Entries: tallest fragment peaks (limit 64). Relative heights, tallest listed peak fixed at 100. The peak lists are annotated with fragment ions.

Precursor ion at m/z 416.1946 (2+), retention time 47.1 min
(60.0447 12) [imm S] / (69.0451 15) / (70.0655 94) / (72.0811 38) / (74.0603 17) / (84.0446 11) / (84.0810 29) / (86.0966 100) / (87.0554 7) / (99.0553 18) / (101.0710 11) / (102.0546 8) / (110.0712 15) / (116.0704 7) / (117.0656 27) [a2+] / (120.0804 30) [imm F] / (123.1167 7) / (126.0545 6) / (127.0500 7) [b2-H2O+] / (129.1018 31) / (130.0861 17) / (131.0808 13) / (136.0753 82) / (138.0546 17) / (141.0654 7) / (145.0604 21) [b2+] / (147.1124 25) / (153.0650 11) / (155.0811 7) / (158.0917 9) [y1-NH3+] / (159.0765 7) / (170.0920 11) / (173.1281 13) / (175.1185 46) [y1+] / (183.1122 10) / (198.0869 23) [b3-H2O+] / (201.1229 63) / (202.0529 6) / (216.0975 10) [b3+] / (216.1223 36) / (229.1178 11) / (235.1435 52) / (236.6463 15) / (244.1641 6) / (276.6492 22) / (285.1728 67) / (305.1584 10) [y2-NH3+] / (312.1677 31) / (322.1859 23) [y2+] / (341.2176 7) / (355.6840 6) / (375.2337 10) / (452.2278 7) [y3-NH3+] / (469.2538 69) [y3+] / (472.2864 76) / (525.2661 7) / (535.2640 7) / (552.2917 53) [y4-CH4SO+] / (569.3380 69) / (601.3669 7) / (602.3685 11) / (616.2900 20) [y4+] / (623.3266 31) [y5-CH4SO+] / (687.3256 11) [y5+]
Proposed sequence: GSAM[+15.9949]FFR - high
Modifications: oxidation on M4 | Molecular formula: C37H54N10O10S | Share of listed intensity explained: 26% | Bonds covered: 5 of 6 | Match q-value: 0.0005 | Protein's organism: Mytilus edulis | Residues whose order the peaks leave open: G1-S2

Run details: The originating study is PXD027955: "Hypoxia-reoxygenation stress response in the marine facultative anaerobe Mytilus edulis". This sample is of Mytilus edulis origin. Recorded for this sample: material: digestive gland mitochondria; extract: phosphoprotein enrichment; treatment: hypoxia-reoxygenation (10 min anoxia, 15 min reoxygenation). Protein digestion was performed with trypsin. The instrument in this experiment was Q Exactive.